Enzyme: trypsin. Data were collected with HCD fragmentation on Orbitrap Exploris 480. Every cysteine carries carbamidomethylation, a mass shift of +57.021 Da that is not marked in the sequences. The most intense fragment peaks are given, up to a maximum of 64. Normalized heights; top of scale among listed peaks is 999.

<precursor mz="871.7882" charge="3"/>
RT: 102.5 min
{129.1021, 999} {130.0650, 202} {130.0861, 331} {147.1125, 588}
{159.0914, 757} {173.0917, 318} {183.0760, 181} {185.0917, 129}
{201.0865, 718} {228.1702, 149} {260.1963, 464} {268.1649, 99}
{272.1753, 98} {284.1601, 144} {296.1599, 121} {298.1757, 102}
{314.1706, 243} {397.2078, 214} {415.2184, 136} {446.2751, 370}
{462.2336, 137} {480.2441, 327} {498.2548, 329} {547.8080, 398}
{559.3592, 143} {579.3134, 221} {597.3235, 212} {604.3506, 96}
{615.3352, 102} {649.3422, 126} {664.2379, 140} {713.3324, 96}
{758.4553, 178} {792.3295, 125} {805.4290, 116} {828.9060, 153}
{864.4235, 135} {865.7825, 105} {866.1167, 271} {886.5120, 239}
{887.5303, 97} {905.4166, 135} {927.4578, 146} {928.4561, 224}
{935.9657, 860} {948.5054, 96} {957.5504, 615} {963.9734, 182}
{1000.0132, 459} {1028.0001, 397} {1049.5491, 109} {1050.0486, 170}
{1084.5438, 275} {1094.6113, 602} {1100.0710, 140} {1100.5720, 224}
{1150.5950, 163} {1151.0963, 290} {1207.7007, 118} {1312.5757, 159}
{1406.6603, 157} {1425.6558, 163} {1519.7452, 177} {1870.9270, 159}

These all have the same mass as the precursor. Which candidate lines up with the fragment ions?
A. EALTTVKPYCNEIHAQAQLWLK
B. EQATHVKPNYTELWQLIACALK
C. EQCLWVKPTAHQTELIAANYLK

Result: A, EALTTVKPYCNEIHAQAQLWLK.

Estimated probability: 99%
Peak identities: 129.1021: y1-H2O, 130.0861: y1-NH3, 147.1125: y1, 159.0914: Imm-W, 173.0917: a2, 183.0760: b2-H2O, 201.0865: b2, 228.1702: int VK, 260.1963: y2, 296.1599: b3-H2O, 314.1706: b3, 397.2078: b4-H2O, 415.2184: b4, 446.2751: y3, 498.2548: b5-H2O, 547.8080: y9++, 559.3592: y4, 597.3235: b6-H2O, 604.3506: y10++, 615.3352: b6, 664.2379: int PYCNE, 758.4553: y6, 828.9060: b14++, 864.4235: b15++, 865.7825: precursor-H2O+++, 866.1167: precursor-NH3+++, 886.5120: y7, 927.4578: y15-NH3++, 928.4561: b16++, 935.9657: y15++, 957.5504: y8, 963.9734: b17++, 1000.0132: y16++, 1028.0001: b18++, 1049.5491: y17++, 1050.0486: y17++ 13C, 1084.5438: b19++, 1094.6113: y9, 1100.0710: y18++, 1100.5720: y18++ 13C, 1150.5950: y19++, 1151.0963: y19++ 13C, 1207.7007: y10, 1406.6603: b12, 1519.7452: b13, 1870.9270: y15